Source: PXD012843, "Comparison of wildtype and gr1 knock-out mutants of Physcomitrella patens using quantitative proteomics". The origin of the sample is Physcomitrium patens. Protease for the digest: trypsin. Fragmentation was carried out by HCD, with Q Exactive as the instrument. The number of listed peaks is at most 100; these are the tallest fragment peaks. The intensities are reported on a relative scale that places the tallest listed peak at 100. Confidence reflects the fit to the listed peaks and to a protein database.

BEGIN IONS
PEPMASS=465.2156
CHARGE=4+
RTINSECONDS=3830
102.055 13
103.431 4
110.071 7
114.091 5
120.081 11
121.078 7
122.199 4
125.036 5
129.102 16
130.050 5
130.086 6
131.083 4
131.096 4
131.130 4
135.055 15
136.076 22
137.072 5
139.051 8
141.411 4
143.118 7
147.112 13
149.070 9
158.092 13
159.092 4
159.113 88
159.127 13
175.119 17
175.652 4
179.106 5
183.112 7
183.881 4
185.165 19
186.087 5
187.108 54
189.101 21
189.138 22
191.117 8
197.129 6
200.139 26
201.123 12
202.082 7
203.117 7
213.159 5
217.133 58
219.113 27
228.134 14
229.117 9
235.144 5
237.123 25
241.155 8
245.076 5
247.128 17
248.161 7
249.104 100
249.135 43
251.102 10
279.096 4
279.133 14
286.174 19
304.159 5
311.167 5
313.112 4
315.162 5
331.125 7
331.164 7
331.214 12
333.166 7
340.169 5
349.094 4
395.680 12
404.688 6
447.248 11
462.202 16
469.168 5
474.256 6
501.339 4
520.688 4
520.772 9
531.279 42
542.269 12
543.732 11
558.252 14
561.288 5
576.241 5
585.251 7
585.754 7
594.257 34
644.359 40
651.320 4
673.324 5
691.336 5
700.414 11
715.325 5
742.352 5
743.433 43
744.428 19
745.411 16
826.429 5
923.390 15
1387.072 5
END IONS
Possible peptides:
- NISNEITYDEHTHER, 99%
Modified residues: none
Theoretical neutral mass: 1856.8289 Da
Error: +2.4 ppm
Explained intensity: 20%
Backbone bonds with an ion: 12 of 14
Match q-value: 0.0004
Neutral mass: 1856.833 Da
Matched peaks:
102.055: imm E
110.071: imm H
136.076: imm Y
158.092: y1-NH3
175.119: y1
200.139: a2
228.134: b2
304.159: y2
315.162: b3
331.164: y5-H2O 2+
340.169: y5 2+
395.680: y6-H2O 2+
404.688: y6 2+
462.202: y7 2+
542.269: y4
543.732: y8 2+
558.252: b5
585.251: y9-H2O 2+
585.754: y9-H2O 2+ M+1
594.257: y9 2+
715.325: y11 2+
923.390: y7